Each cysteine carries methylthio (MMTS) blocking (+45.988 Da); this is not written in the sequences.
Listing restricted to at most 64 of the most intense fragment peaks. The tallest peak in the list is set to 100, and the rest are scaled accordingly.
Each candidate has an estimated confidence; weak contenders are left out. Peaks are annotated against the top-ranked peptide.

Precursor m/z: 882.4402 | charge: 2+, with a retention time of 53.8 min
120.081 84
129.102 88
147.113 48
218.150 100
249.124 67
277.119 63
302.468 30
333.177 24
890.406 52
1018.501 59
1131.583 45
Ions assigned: 147.11 is y1 +K; 218.15 is y2 +A; 333.18 is y3 +D; 890.41 is y8; 1018.50 is y9 +K; 1131.58 is y10 +L; 277.12 is b2 +FE; 129.10 is y1-18; 249.12 is a2; 120.08 is imm F
Proposed peptides:
- FEGEGLLKADELEDAK, probability 90%
Molecular formula: C77H122N18O29 | Calculated monoisotopic mass: 1762.8625 Da | Error: +1.9 ppm | Cleavages seen: 7 of 15 | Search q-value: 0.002 | Organism: Caenorhabditis elegans

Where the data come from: The study's record names Caenorhabditis elegans and Homo sapiens. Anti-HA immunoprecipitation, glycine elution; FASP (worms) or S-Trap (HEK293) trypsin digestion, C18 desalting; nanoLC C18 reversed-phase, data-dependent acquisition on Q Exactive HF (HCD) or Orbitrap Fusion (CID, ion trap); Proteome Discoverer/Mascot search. Cleaved with trypsin. Fragmentation technique: HCD.